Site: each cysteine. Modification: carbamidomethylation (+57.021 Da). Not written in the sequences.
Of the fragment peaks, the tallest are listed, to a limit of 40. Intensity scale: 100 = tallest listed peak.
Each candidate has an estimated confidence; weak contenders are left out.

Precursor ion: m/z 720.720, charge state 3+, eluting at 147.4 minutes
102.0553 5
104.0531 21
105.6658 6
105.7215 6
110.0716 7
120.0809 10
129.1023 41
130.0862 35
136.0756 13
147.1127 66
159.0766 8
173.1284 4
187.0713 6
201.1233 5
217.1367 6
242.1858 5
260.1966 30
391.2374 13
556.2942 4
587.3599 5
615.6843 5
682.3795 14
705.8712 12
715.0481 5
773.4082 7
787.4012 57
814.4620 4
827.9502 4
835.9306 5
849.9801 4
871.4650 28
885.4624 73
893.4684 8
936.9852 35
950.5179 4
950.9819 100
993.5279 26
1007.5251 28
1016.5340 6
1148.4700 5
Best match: DAEEAVRIAREIGYPVMIK
Confidence in the match: high, 90%
Mods: none | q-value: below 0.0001 | Taxon: Homo sapiens | Precursor neutral mass: 2159.138 Da
Assigned peaks: E immonium at 102.06, M immonium at 104.05, y(1)-H2O at 129.10, y(1)-NH3 at 130.09, Y immonium at 136.08, y(1) at 147.11, a(2) at 159.08, b(2) at 187.07, y(2)-H2O at 242.19, y(2) at 260.20, y(3) at 391.24, b(10)++ at 556.29, y(5) at 587.36, y(16)+++ at 615.68, y(18)+++ at 682.38, b(13)++ at 705.87, parent-NH3+++ at 715.05, b(14)++ at 787.40, b(15)++ at 835.93, b(16)++ at 885.46, b(17)++ at 950.98, b(18)++ at 1007.53

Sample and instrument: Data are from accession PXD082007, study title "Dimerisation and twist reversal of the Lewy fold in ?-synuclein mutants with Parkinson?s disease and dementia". Sample species: Homo sapiens. Conditions of this sample: material: brain; extract: sarkosyl-insoluble fraction; clinical group: Parkinson's disease; method: label-free LC-MS/MS, Q Exactive Plus. Proteins were digested with trypsin. Fragmentation technique: HCD.